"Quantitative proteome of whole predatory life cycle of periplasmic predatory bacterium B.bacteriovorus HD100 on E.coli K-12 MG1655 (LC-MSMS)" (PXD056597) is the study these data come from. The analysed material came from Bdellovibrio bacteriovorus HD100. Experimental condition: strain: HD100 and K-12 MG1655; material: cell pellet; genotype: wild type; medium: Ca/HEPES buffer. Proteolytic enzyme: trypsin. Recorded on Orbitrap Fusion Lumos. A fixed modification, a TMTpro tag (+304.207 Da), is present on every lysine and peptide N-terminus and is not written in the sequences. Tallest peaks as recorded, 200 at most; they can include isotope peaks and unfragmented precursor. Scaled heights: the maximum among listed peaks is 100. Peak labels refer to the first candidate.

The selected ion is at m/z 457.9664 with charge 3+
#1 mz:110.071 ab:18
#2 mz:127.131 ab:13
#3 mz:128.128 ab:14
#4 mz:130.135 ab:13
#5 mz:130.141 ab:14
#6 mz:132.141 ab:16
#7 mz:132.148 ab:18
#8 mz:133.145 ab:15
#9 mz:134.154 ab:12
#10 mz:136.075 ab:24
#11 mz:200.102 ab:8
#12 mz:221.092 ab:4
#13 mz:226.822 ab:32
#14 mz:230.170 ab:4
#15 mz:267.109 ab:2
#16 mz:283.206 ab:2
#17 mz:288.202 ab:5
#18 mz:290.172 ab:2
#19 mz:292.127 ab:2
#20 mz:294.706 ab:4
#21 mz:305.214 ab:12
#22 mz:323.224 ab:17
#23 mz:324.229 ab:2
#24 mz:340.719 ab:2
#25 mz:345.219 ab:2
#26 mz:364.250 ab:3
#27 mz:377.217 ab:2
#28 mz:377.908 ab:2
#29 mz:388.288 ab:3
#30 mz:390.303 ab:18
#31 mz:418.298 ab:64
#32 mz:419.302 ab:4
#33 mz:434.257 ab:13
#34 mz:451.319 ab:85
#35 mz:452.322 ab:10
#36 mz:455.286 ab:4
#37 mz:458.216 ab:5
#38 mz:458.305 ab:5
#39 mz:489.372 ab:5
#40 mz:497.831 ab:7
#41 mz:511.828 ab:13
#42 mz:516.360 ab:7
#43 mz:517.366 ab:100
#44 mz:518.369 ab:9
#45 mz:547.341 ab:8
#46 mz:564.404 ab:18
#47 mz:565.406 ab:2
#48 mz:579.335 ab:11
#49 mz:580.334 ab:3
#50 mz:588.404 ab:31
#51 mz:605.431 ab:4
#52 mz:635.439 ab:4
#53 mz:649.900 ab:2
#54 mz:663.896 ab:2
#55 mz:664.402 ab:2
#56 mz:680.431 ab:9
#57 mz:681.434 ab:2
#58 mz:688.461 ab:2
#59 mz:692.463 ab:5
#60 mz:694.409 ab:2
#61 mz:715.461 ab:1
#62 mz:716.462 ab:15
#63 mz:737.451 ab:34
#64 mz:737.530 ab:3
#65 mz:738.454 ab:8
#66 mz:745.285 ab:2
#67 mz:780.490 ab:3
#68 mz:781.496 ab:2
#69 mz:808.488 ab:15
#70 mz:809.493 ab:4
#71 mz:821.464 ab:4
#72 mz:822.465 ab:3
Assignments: reporter ion = 127.131, reporter ion = 128.128, reporter ion = 130.135, reporter ion = 130.141, reporter ion = 132.141, reporter ion = 132.148, reporter ion = 133.145, reporter ion = 134.154, imm(Y) = 136.075, internal YG = 221.092, internal YGA = 292.127, whole tag = 305.214, a1+ = 390.303, b1+ = 418.298, b1+ M+1 = 419.302, y1+ = 451.319, y1+ M+1 = 452.322, a2+ = 489.372, b2+ = 517.366, b2+ M+1 = 518.369, y2+ = 564.404, y2+ M+1 = 565.406, y3+ = 635.439, b3+ = 680.431, b3+ M+1 = 681.434, y4+ = 692.463, b4+ = 737.451, b4+ M+1 = 738.454, a5+ = 780.490, a5+ M+1 = 781.496, b5+ = 808.488, b5+ M+1 = 809.493
Match: LVYGAIK
Certainty: high
Mods: only the fixed ones
Elemental formula: C53[13C]14H112N10[15N]4O15
Monoisotopic mass: 1370.8783 Da
Backbone bonds with an ion: 6 of 6
Protein match: Carboxyl-terminal protease (ctpA, Q6MRC0)
Taxon: Bdellovibrio bacteriovorus